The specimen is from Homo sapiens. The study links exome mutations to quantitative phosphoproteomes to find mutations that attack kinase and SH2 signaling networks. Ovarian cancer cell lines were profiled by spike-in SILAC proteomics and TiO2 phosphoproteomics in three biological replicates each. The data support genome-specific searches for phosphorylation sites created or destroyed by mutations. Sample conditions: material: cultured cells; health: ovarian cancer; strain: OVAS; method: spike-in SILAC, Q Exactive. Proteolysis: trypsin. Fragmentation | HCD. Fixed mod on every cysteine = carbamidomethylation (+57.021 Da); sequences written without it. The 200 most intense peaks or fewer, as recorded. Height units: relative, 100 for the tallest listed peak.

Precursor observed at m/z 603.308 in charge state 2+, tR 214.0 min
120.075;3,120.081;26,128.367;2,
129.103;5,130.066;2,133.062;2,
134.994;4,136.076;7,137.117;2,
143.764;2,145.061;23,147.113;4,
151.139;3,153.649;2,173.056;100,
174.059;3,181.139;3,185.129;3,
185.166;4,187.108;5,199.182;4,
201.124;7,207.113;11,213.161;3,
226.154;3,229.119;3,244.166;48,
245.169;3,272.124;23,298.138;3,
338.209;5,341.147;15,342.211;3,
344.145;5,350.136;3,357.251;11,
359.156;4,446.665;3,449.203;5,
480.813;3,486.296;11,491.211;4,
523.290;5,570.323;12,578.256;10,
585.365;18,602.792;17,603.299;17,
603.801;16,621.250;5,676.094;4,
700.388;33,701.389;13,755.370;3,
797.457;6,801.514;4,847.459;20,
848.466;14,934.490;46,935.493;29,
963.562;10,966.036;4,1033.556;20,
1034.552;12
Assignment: [+43.0058]-EVSFDVELPK
How sure: 0.99
Other candidates: none
Share of listed intensity explained: 73%
Backbone bonds with an ion: 9 of 9
Assignments:
- y1, 147.113
- y2, 244.166
- y3, 357.251
- y4, 486.296
- y5, 585.365
- y6, 700.388
- y7, 847.459
- y8, 934.490
- y9, 1033.556
- b1, 173.056
- b2, 272.124
- b3, 359.156
- b5, 621.250
- y1-H2O, 129.103
- y2-H2O, 226.154
- b3-H2O, 341.147
- a1, 145.061
- int. VS, 187.108
- int. VE-CO, 201.124
- int. VE, 229.119
- int. DVE, 344.145
- int. SFD, 350.136
- int. VSFD, 449.203
- imm. F, 120.081
- b1 iso1, 174.059
- y2 iso1, 245.169
- y6 iso1, 701.389
- y7 iso1, 848.466
- y8 iso1, 935.493
- y9 iso1, 1034.552